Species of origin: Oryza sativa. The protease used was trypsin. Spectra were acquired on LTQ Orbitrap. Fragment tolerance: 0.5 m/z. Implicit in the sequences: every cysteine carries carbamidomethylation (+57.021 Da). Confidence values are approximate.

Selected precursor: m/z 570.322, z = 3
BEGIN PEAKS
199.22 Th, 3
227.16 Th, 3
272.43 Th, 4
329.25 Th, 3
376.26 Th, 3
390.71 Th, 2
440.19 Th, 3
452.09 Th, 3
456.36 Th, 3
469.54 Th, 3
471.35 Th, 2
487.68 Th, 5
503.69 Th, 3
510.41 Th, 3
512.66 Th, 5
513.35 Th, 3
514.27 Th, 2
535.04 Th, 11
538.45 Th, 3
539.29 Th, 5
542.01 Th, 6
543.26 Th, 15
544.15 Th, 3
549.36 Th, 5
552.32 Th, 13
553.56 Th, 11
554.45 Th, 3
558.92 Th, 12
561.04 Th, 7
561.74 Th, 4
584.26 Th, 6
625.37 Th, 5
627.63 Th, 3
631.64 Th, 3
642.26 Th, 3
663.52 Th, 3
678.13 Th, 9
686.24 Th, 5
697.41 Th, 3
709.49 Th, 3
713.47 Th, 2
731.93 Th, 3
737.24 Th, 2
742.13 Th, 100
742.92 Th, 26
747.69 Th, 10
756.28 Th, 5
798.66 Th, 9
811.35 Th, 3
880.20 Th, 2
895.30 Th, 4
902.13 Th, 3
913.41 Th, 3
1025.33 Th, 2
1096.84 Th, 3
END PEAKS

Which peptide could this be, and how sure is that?
IIGATRPWEAAPGTIR (99%)

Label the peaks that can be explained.
a2 199.22, b2 227.16, b5 456.36, y5 543.26, y5 13C 544.15, y10 2+ 549.36, y12 2+ 678.13, b7 709.49, y13 2+ 713.47, y14 2+ 742.13, y15 2+ 798.66

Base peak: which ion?
The peak at m/z 742.13 is assigned to y14 2+, which represents the last 14 residues (GATRPWEAAPGTIR), charge 2+.

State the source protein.
Nucleoside diphosphate kinase 1 (NDKR, Q07661), residues 87 to 102 (other genes whose proteins hold it: 1).